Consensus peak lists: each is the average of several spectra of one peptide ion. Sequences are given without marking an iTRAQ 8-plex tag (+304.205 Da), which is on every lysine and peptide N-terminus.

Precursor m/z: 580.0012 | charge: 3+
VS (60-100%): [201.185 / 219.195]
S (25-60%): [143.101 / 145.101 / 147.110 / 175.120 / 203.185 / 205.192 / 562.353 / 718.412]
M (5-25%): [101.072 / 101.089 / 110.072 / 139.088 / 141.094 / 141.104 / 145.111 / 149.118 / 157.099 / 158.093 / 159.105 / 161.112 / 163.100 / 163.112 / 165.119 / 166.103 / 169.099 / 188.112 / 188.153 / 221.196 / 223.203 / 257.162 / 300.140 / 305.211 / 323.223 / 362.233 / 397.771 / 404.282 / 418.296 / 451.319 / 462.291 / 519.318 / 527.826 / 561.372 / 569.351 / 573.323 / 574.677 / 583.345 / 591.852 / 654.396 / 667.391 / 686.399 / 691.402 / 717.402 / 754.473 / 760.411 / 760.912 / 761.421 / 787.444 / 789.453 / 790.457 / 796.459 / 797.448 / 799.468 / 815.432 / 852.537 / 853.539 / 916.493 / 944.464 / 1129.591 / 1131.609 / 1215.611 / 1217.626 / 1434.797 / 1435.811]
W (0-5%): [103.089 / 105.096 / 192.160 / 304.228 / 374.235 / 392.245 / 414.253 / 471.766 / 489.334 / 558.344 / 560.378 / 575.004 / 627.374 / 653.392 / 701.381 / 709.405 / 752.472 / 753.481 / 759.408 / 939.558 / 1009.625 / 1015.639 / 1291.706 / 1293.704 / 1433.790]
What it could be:
1. GKENQPAMVR	0.90
PTMs: only the fixed ones | Calculated monoisotopic mass: 1736.9817 Da | Intensity explained: 17%
Marked peaks:
ion	m/z
y1	175.120
y5	573.323
whole tag	305.211
b5 2+	583.345
b1	362.233
y7	815.432
imm. Q	101.072
b7 2+	667.391
y1-NH3	158.093
b4 2+	519.318
y8	944.464
b3 2+	462.291
b2 2+	397.771
y2-NH3	257.162
y6	701.381

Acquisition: Organism of origin: Escherichia coli. Fragmentation by HCD.